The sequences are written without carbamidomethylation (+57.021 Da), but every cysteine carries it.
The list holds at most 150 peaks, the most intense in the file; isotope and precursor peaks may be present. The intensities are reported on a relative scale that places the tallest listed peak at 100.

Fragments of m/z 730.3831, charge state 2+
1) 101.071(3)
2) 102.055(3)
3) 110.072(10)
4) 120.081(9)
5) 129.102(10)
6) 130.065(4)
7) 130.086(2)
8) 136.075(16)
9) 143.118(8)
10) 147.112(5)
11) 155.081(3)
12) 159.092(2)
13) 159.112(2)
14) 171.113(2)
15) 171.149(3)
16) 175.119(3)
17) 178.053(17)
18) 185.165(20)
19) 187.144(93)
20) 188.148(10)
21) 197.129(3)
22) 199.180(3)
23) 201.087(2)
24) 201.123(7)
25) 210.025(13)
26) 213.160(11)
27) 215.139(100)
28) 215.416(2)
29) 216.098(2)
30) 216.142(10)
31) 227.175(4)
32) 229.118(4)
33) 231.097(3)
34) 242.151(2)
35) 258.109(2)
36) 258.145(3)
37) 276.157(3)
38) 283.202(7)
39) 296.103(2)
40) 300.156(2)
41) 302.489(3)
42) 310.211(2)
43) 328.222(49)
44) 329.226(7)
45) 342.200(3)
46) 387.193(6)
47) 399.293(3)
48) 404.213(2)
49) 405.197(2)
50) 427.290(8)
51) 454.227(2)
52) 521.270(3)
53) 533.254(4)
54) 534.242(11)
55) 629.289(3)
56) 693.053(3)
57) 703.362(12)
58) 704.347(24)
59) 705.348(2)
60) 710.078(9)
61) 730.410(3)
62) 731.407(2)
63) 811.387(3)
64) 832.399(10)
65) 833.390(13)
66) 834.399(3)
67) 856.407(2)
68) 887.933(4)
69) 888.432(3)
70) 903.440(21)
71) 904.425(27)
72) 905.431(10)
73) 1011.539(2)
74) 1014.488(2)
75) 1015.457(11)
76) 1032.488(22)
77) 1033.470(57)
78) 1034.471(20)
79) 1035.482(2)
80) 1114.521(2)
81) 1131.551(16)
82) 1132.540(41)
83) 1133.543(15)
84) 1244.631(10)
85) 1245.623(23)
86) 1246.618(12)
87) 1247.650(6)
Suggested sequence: TLLVEAEGIEQ[Deamidated]EK (confidence 95%)
PTMs: deamidation on Q11 | Elemental formula: C63H106N14O25 | Calculated mass: 1458.7454 Da | Explained intensity: 72% | Bonds covered: 10 of 12 | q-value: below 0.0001 | Protein's organism: Homo sapiens
Fragment annotation:
| m/z | ion |
|---|---|
| 102.055 | E immonium |
| 129.102 | y1-H2O |
| 130.086 | y1-NH3 |
| 143.118 | int GI-CO |
| 147.112 | y1 |
| 171.113 | int GI |
| 185.165 | int LV-CO |
| 187.144 | a2 |
| 188.148 | a2 13C |
| 197.129 | b2-H2O |
| 199.180 | int LL-CO |
| 201.087 | int EA |
| 201.123 | int VE-CO |
| 213.160 | int LV |
| 215.139 | b2 |
| 216.142 | b2 13C |
| 227.175 | int LL |
| 229.118 | int VE |
| 258.109 | int AEG |
| 258.145 | y2-H2O |
| 276.157 | y2 |
| 300.156 | int VEA |
| 310.211 | b3-H2O |
| 328.222 | b3 |
| 329.226 | b3 13C |
| 342.200 | int LVE |
| 387.193 | y3-H2O |
| 405.197 | y3 |
| 427.290 | b4 |
| 534.242 | y4 |
| 704.347 | y6 |
| 705.348 | y6 13C |
| 833.390 | y7 |
| 834.399 | y7 13C |
| 904.425 | y8 |
| 905.431 | y8 13C |
| 1015.457 | y9-H2O |
| 1033.470 | y9 |
| 1034.471 | y9 13C |
| 1035.482 | y9 13C2 |
| 1114.521 | y10-H2O |
| 1132.540 | y10 |
| 1133.543 | y10 13C |
| 1245.623 | y11 |
| 1246.618 | y11 13C |

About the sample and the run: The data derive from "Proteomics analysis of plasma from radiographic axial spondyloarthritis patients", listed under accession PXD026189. organism=Homo sapiens. Plasma proteomics of biologic-naive axial spondyloarthritis patients before and during treatment with the TNF inhibitor adalimumab, sampled at baseline, day 3-5, week 2 and week 14. Patients were classified as responders or non-responders by ASAS20 at week 14 to find markers of treatment effect and response. Conditions of this sample: material: depleted plasma; treatment: adalimumab; clinical group: axial spondyloarthritis, responder. Proteolysis was carried out with trypsin. The instrument used was Q Exactive HF.